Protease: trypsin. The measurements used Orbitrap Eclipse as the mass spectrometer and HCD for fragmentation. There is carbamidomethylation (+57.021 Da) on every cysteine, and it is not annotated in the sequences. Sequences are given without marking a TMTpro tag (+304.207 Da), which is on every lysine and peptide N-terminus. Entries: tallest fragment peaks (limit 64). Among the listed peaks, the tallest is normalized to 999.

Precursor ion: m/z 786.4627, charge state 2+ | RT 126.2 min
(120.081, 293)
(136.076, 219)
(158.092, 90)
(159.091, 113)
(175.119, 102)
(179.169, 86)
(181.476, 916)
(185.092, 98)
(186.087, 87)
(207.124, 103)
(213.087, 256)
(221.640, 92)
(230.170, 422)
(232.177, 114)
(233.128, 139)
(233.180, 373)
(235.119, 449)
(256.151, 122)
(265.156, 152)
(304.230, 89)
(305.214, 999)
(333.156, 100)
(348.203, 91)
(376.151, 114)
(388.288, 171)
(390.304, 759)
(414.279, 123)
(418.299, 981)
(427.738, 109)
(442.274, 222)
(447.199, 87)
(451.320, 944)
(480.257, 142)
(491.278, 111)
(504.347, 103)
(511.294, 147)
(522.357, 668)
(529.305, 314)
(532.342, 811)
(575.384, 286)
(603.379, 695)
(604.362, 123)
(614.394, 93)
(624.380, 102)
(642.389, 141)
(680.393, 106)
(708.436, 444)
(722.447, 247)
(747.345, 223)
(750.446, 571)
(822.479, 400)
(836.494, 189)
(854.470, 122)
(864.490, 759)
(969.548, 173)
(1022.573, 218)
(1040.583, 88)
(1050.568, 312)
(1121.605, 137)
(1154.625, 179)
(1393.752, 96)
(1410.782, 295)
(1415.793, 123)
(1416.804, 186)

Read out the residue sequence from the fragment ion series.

The precursor is at m/z 786.4627, its charge is 2+, and its neutral mass is 1570.911 Da.

y series read C-terminus first; origin at water plus a proton (19.018):
y1 451.320: +432.302 = K(+304.21)
y2 522.357: +71.037 = A
y3 708.436: +186.079 = W
y4 822.479: +114.043 = N
y5 969.548: +147.069 = F
y6 1040.583: +71.035 = A
y7 1154.625: +114.042 = N
Interval from the last y ion to the full peptide (MH+): 417.29 = L/I with the terminal +304.21

Stepping through the b ions from the N-terminus, beginning from a proton (1.007):
b1 418.299: +417.292 = L/I with the terminal +304.21
b2 532.342: +114.043 = N
b3 603.379: +71.037 = A
b4 750.446: +147.067 = F
b5 864.490: +114.044 = N
b6 1050.568: +186.078 = W
b7 1121.605: +71.037 = A
What remains between the final b ion and the whole peptide (MH+, less water)? 432.30 = K(+304.21)

The peptide comes out as INAFNWAK, calculated mass 1570.912 Da. These steps cannot tell L from I.

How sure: secure
Explained peaks: [(305.214, "tag ion"), (418.299, "b1"), (451.320, "y1"), (532.342, "b2"), (390.304, "a1"), (864.490, "b5"), (603.379, "b3"), (522.357, "y2"), (750.446, "b4"), (708.436, "y3"), (822.479, "y4"), (1050.568, "b6"), (120.081, "imm(F)"), (575.384, "a3"), (722.447, "a4"), (1022.573, "a6"), (836.494, "a5"), (1154.625, "y7"), (969.548, "y5"), (1121.605, "b7"), (159.091, "imm(W)"), (504.347, "a2"), (333.156, "internal-NAF"), (158.092, "internal-NA-CO"), (1040.583, "y6"), (447.199, "internal-NAFN"), (186.087, "internal-NA")]